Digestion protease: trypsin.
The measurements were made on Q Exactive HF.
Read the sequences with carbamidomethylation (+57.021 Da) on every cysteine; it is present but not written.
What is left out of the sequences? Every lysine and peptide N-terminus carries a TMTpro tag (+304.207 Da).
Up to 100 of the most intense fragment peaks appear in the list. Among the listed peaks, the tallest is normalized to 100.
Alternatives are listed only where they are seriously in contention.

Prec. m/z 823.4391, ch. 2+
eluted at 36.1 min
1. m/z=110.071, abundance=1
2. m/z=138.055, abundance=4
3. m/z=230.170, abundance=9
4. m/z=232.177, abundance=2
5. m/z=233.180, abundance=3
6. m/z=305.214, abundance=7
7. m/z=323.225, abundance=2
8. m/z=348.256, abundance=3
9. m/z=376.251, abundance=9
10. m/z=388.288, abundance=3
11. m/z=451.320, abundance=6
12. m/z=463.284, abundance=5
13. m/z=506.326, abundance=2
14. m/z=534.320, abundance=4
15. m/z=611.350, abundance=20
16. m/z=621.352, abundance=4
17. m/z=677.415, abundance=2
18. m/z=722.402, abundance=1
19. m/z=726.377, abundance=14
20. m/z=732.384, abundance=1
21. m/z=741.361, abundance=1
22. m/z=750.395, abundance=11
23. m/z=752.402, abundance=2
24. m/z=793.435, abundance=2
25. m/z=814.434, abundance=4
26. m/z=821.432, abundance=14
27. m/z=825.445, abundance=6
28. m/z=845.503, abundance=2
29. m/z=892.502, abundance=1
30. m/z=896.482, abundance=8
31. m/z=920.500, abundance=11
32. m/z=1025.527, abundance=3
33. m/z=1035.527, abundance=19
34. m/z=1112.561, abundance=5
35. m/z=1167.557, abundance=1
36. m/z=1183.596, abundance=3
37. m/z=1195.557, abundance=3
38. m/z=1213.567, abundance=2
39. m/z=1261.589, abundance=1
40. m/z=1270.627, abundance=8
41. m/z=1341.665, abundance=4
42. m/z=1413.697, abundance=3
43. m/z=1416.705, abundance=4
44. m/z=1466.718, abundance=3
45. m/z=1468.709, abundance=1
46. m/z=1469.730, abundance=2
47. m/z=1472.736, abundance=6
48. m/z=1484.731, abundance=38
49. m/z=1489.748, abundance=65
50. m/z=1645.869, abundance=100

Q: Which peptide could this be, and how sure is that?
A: {"ASASEAVDCK": "secure"}

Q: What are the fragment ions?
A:
whole tag: 305.21
a1: 348.26
b1: 376.25
y1: 451.32
b2: 463.28
a3: 506.33
b3: 534.32
y2: 611.35
b4: 621.35
a5: 722.40
y3: 726.38
b5-H2O: 732.38
b5: 750.40
a6: 793.44
prec-H2O^2+: 814.43
b6: 821.43
y4: 825.45
a7: 892.50
y5: 896.48
b7: 920.50
y6: 1025.53
b8: 1035.53
y7: 1112.56
a9: 1167.56
y8: 1183.60
b9: 1195.56
y9: 1270.63
prec: 1645.87

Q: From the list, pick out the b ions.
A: b1, b2, b3, b4, b5, b6, b7, b8 and b9.

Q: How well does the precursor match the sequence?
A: -0.1 ppm, based on a calculated m/z of 823.4392.

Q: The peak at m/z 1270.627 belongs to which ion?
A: What appears at m/z 1270.627 is y9, namely the last 9 residues (SASEAVDCK), charge 1+.

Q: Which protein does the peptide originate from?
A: Neuropilin and tolloid-like protein 1 (Neto1, D4AAD6), residues 194 to 203.